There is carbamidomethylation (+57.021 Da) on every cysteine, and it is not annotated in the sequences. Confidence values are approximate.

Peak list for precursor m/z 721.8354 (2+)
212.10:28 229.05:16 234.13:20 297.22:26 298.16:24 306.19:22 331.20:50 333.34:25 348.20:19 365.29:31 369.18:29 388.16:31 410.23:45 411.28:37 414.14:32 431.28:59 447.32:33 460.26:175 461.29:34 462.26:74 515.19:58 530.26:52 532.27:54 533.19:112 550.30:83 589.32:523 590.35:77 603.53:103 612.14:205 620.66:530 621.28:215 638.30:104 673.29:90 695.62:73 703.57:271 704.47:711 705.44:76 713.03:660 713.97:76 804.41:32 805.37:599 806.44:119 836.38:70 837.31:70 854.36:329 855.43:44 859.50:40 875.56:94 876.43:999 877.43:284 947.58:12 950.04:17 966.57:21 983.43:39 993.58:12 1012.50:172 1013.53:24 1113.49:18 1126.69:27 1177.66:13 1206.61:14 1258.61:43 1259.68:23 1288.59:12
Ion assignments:
y3 +FQR[Label:13C(6)15N(4)]	460.26
y4 +E	589.32
y5 +D	704.47
y6 +T	805.37
y7 +A	876.43
y8 +K[Label:13C(6)15N(2)]	1012.50
y9 +N	1126.69
y10(2+) +N	620.66
b4	431.28
b6 +K[Label:13C(6)15N(2)]A	638.30
b8 +TD	854.36
b9 +E	983.43
b11 +FQ	1258.61
b4-17	414.14
b5-17	550.30
b8-18	836.38
b8-17	837.31
b10-17	1113.49
precursor-18(2+)	713.03
y3 isotope	461.29
y4 isotope	590.35
y5 isotope	705.44
y6 isotope	806.44
b8 isotope	855.43
y7 isotope	877.43
y8 isotope	1013.53
b11 isotope	1259.68
First choice: SDNNK[Label:13C(6)15N(2)]ATDEFQR[Label:13C(6)15N(4)]
Reliability: secure
Runners-up: none close
Modifications: a heavy SILAC label on K5 and a heavy SILAC label on R12
Chemical formula: C45[13C]12H89N13[15N]6O24
Theoretical neutral mass: 1441.6553 Da
Matched intensity: 74%
Bond coverage: 9 of 11
Protein's organism: Staphylococcus aureus
Precursor neutral mass: 1441.656 Da
Order taken from the database: S1-D2, F10-Q11

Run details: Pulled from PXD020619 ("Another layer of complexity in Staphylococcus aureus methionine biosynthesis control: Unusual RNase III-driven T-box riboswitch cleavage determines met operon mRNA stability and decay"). The sample originates from Staphylococcus aureus subsp. aureus str. Newman. Experimental condition: strain: Newman; material: cells; medium: chemically defined medium without methionine; treatment: methionine addition after methionine deprivation; dose: 10 mM methionine. Protein cleavage by trypsin. Expect fragment mass errors of up to 0.5 m/z.